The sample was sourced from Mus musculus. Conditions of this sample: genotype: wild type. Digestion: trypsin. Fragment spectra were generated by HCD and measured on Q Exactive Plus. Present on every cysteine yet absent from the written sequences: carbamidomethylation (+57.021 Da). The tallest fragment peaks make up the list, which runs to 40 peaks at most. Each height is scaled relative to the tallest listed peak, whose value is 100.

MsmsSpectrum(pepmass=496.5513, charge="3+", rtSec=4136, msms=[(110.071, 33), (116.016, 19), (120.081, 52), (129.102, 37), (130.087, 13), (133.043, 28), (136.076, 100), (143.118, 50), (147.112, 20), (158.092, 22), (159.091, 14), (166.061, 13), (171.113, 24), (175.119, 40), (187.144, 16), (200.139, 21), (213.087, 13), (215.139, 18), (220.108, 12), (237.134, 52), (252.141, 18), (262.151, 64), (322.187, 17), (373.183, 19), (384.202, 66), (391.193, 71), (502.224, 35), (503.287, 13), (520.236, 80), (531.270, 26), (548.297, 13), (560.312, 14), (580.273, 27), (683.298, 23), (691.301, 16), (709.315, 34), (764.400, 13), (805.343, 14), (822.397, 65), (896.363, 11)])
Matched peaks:
175.119	y1+ +R
262.151	y2+ +S
391.193	y3+ +E
520.236	y4+ +E
683.298	y5+ +Y
237.134	b2+ +VH
384.202	b3+ +F
531.270	b4+ +F
691.301	b5+ +C
805.343	b6+ +N
158.092	y1-NH3+
373.183	y3-H2O+
502.224	y4-H2O+
110.071	H immonium
120.081	F immonium
133.043	C(cam) immonium
136.076	Y immonium
Proposed sequence: VHFFCNYEESR
Est. probability: 99%
Modifications: only the fixed ones
Formula: C66H90N18O20S
Calculated mass: 1486.6299 Da
Share of listed intensity explained: 60%
Cleavages seen: 9 of 10
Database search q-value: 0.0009
From protein: 4-aminobutyrate aminotransferase, mitochondrial (Abat, P61922)
Observed mass: 1486.632 Da
Specificity: one end was not made by the enzyme